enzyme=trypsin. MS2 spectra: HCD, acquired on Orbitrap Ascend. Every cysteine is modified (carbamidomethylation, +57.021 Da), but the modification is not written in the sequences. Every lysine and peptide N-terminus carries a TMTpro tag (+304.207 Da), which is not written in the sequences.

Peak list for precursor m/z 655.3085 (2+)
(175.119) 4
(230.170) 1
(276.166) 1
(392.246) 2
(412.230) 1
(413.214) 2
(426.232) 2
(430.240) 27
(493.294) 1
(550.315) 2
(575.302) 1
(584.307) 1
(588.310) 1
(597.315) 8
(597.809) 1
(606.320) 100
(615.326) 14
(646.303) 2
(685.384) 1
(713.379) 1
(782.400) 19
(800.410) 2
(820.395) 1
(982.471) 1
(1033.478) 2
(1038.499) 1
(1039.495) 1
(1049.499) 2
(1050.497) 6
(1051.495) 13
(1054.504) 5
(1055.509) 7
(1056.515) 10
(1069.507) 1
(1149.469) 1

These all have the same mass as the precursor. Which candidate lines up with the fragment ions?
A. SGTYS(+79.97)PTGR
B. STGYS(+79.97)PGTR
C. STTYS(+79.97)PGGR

(B)
b and y ions matched in the spectrum: 5 for A, 7 for B and 3 for C.

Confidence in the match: 99%
Identified fragments:
* 175.12 = y1
* 276.17 = y2
* 392.25 = b1
* 412.23 = y4-18
* 413.21 = y4-17
* 430.24 = y4
* 493.29 = b2
* 550.32 = b3
* 606.32 = p-98^2
* 646.30 = p-18^2
* 685.38 = a4
* 713.38 = b4
* 782.40 = b5-98
* 820.40 = y8-98